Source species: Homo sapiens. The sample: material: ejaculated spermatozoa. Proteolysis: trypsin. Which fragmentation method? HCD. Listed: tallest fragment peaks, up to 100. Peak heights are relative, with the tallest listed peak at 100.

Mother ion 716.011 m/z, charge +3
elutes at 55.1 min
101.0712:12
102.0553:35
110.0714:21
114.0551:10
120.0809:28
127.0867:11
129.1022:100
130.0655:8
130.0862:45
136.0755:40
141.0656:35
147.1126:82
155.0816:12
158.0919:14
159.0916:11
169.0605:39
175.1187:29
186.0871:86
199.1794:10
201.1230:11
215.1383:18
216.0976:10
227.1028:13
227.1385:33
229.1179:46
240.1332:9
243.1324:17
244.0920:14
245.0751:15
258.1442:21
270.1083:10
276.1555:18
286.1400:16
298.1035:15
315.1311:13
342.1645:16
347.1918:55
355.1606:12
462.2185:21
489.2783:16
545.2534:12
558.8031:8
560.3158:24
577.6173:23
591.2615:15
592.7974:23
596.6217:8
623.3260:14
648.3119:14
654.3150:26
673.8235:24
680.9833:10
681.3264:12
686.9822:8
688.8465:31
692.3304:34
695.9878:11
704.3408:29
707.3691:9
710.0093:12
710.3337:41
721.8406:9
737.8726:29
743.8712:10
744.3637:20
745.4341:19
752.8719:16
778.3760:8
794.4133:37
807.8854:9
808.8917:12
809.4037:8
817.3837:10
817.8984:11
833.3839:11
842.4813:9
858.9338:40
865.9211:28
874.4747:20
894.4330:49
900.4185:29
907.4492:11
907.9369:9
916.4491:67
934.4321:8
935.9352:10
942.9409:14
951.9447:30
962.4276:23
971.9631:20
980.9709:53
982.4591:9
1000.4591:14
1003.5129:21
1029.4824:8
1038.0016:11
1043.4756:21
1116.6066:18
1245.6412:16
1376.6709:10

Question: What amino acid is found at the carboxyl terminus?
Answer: Lysine [K].

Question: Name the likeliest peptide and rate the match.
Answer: ANEDELKRLDEELEDAEK
Probability correct: 99%

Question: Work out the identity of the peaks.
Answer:
* 102.0553 = immonium E
* 129.1022 = y(1)-H2O
* 130.0655 = y(2)-NH3²⁺
* 130.0862 = y(1)-NH3
* 147.1126 = y(1)
* 158.0919 = a(2)
* 169.0605 = b(2)-NH3
* 186.0871 = b(2)
* 201.1230 = internal LD-CO
* 215.1383 = internal EL-CO
* 216.0976 = internal NE-CO
* 229.1179 = internal LD
* 243.1324 = internal EL
* 244.0920 = internal NE
* 245.0751 = internal ED
* 258.1442 = y(2)-H2O
* 276.1555 = y(2)
* 298.1035 = b(3)-NH3
* 315.1311 = b(3)
* 347.1918 = y(3)
* 462.2185 = y(4)
* 591.2615 = y(5)
* 592.7974 = b(10)²⁺
* 648.3119 = b(11)-H2O²⁺
* 654.3150 = y(16)³⁺
* 673.8235 = y(11)²⁺
* 692.3304 = y(17)³⁺
* 704.3408 = y(6)
* 710.0093 = prec-H2O³⁺
* 710.3337 = prec-NH3³⁺
* 721.8406 = b(12)²⁺
* 737.8726 = y(12)²⁺
* 778.3760 = b(13)²⁺
* 794.4133 = y(13)²⁺
* 833.3839 = y(7)
* 858.9338 = y(14)²⁺
* 900.4185 = b(15)²⁺
* 907.4492 = y(15)-H2O²⁺
* 907.9369 = y(15)-NH3²⁺
* 916.4491 = y(15)²⁺
* 935.9352 = b(16)²⁺
* 962.4276 = y(8)
* 971.9631 = y(16)-H2O²⁺
* 980.9709 = y(16)²⁺
* 1000.4591 = b(17)²⁺
* 1029.4824 = y(17)-NH3²⁺